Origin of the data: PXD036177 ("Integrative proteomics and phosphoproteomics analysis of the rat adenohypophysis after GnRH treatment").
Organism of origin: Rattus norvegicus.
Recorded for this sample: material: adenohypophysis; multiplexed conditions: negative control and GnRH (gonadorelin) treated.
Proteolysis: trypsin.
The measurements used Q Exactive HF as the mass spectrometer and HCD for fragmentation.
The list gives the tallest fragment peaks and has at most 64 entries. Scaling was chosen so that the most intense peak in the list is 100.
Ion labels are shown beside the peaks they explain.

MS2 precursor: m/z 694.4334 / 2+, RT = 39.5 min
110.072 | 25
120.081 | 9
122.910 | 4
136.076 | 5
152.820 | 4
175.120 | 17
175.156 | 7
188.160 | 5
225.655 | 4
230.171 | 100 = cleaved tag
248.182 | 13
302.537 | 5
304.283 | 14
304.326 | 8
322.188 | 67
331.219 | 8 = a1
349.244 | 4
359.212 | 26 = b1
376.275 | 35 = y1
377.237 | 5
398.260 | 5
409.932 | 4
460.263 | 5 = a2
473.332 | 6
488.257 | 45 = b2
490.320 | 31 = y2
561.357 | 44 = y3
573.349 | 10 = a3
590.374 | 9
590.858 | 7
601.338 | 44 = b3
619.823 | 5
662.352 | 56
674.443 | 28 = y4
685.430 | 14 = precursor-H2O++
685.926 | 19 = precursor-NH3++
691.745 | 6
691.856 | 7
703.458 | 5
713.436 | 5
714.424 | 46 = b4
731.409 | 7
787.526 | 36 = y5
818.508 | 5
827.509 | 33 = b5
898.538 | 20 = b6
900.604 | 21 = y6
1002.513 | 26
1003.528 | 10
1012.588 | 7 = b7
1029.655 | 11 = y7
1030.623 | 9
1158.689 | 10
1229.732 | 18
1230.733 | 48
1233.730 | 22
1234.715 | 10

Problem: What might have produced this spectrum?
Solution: [+229.1629]-EEILLANK[+229.1629] (prob. 99%)

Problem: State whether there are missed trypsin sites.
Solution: No, none.

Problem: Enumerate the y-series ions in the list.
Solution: y1, y2, y3, y4, y5, y6 and y7.

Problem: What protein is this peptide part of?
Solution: Delta-1-pyrroline-5-carboxylate synthase (Aldh18a1, A0A8I6AAN3), residues 401 to 408.

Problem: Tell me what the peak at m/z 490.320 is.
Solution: m/z 490.320 is due to y2, that is, the last 2 residues (NK), charge 1+.